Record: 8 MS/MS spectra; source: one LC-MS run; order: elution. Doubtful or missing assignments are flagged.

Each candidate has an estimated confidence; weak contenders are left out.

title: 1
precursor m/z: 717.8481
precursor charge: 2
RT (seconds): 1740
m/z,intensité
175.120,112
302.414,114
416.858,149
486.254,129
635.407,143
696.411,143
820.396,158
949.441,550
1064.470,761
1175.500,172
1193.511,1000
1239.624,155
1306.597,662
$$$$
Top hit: KLEDEC[Carbamidomethyl]SELK[Formyl]R
Estimated confidence: likely
Runners-up: KLEDEC[Carbamidomethyl]S[Formyl]ELKR (long shot)
Same sequence; the site is what is uncertain.
Neutral mass: 1433.682 Da
Peak assignments for the leading candidate: y1 at 175.120; b4 at 486.254; y6 at 820.396; y7 at 949.441; y8 at 1064.470; y9-18 at 1175.500; y9 at 1193.511; y10 at 1306.597

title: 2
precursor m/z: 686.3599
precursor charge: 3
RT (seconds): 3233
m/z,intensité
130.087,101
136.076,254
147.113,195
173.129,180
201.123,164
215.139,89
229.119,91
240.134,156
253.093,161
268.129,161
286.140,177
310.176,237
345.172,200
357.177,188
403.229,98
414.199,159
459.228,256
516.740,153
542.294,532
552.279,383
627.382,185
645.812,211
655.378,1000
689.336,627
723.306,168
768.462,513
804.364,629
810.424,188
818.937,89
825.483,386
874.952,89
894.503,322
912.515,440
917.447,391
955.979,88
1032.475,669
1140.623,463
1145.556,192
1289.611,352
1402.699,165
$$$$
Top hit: [Formyl]-KGAEKLLGSLDIDHNQYK
Estimated confidence: likely
Runners-up: KGAEK[Formyl]LLGSLDIDHNQYK (long shot); K[Formyl]GAEKLLGSLDIDHNQYK (long shot)
Same sequence; the site is what is uncertain.
Neutral mass: 2056.058 Da
Peak assignments for the leading candidate: y1-17 at 130.087; immonium Y at 136.076; y1 at 147.113; internal-SL-28 at 173.129; internal-SL at 201.123; internal-LD at 229.119; internal-DH at 253.093; b3-17 at 268.129; y2 at 310.176; y5^2+ at 345.172; b4 at 414.199; y7^2+ at 459.228; y8^2+ at 516.740; b5 at 542.294; y4 at 552.279; a6 at 627.382; b6 at 655.378; y5 at 689.336; b7 at 768.462; y6 at 804.364; b15^2+ at 810.424; b8 at 825.483; b9-18 at 894.503; b9 at 912.515; y7 at 917.447; b17^2+ at 955.979; y8 at 1032.475; b11 at 1140.623; y9 at 1145.556; y11 at 1289.611; y12 at 1402.699

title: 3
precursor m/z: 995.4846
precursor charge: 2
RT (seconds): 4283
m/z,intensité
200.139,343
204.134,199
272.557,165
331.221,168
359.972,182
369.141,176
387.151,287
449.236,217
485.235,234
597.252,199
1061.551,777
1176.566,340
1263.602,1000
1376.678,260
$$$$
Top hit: NLQEEISDLT[Formyl]EQLGSTGK
Estimated confidence: long shot
Runners-up: none
Neutral mass: 1988.955 Da
Peak assignments: a2 at 200.139; y2 at 204.134; internal-QEE-18 at 369.141; internal-QEE at 387.151; y5 at 449.236; b4 at 485.235; b5-17 at 597.252; y10 at 1061.551; y11 at 1176.566; y12 at 1263.602; y13 at 1376.678

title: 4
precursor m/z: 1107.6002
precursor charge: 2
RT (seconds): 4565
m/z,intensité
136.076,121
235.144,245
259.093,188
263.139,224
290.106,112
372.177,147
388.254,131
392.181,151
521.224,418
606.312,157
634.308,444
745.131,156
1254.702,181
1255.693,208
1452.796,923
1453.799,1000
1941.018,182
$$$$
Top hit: YVEELKPTPEGDLEILLQK
Estimated confidence: very likely
Runners-up: none
PTMs: none
Formula: C101H164N22O33
Precursor error: +1.2 ppm
Explained intensity: 87%
Neutral mass: 2213.186 Da
Peak assignments: immonium Y at 136.076; a2 at 235.144; internal-EE at 259.093; b2 at 263.139; internal-EEL at 372.177; y3 at 388.254; b3 at 392.181; b4 at 521.224; a5 at 606.312; b5 at 634.308; y11 at 1254.702; y13 at 1452.796; y13 M+1 at 1453.799

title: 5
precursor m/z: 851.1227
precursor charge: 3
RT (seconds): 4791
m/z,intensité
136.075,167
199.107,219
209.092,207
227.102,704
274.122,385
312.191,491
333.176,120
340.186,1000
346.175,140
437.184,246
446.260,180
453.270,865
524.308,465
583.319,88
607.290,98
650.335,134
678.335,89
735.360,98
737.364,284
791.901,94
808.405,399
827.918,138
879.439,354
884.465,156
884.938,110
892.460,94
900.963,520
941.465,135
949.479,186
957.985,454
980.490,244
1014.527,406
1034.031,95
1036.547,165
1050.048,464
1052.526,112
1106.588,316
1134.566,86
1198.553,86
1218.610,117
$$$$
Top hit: [Formyl]-TPILAINPIDRPGEPENLHIADK
Estimated confidence: toss-up
Runners-up: none
Neutral mass: 2550.346 Da
Peak assignments: a2 at 199.107; b2-18 at 209.092; b2 at 227.102; a3 at 312.191; y3 at 333.176; b3 at 340.186; y4 at 446.260; b4 at 453.270; b5 at 524.308; y5 at 583.319; y16^2+ at 900.963; y17-17^2+ at 949.479; y17^2+ at 957.985; y18^2+ at 1014.527; y9 at 1036.547; y19^2+ at 1050.048; y20^2+ at 1106.588

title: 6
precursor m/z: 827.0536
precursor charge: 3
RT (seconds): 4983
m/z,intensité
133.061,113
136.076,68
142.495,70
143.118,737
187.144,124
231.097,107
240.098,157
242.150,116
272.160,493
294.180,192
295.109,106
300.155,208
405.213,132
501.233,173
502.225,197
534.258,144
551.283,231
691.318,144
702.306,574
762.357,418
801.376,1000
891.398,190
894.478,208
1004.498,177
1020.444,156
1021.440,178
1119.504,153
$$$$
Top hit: [Carbamidomethyl]-IEGGSSNVFSM[Oxidation]FEQTQIQEFK
Estimated confidence: toss-up
Runners-up: none
Neutral mass: 2478.139 Da
Peak assignments: a1 at 143.118; internal-QI at 242.150; a2 at 272.160; y2 at 294.180; internal-M[Oxidation]F at 295.109; b2 at 300.155; y3-18 at 405.213; b5 at 501.233; y4-17 at 534.258; y4 at 551.283; b7 at 702.306; b8 at 801.376; y8-17 at 1004.498

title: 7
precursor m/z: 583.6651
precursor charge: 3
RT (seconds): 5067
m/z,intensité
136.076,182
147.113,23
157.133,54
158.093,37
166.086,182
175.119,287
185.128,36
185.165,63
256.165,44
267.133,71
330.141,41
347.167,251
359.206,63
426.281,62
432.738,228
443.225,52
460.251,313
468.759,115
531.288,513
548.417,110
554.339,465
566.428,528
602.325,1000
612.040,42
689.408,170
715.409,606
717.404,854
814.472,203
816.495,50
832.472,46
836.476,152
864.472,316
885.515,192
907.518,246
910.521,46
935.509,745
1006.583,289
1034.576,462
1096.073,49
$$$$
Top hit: [Carbamidomethyl]-RVIQYFAVIAAIGDR
Estimated confidence: likely
Runners-up: none
Neutral mass: 1747.973 Da
Peak assignments: immonium Y at 136.076; internal-IA-28 at 157.133; y1-17 at 158.093; y1 at 175.119; internal-IA at 185.128; internal-IAA at 256.165; y3-17 at 330.141; y3 at 347.167; b5^2+ at 359.206; b3 at 426.281; b6^2+ at 432.738; y4-17 at 443.225; y4 at 460.251; y5 at 531.288; b4 at 554.339; y6 at 602.325; a5 at 689.408; y7 at 715.409; b5 at 717.404; y8 at 814.472; a6 at 836.476; b6 at 864.472; y9 at 885.515; a7 at 907.518; b7 at 935.509; a8 at 1006.583; b8 at 1034.576

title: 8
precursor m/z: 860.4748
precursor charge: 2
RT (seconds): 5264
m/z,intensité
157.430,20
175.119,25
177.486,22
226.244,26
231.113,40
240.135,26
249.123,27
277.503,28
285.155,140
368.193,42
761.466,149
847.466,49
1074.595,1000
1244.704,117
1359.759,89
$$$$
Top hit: FTINGLPTDAK[Formyl]IFVR
Estimated confidence: long shot
Runners-up: none
Neutral mass: 1718.935 Da
Peak assignments: y1 at 175.119; b2-18 at 231.113; b2 at 249.123; internal-ING at 285.155; y6 at 761.466; y9 at 1074.595; y11 at 1244.704

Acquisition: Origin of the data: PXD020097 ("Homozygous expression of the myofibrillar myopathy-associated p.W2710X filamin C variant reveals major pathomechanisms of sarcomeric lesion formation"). Organism: Mus musculus. Experimental condition: material: soleus muscle fiber sarcoplasm, laser-microdissected; extract: tryptic digest. Protease for the digest: trypsin. Which instrument? Q Exactive.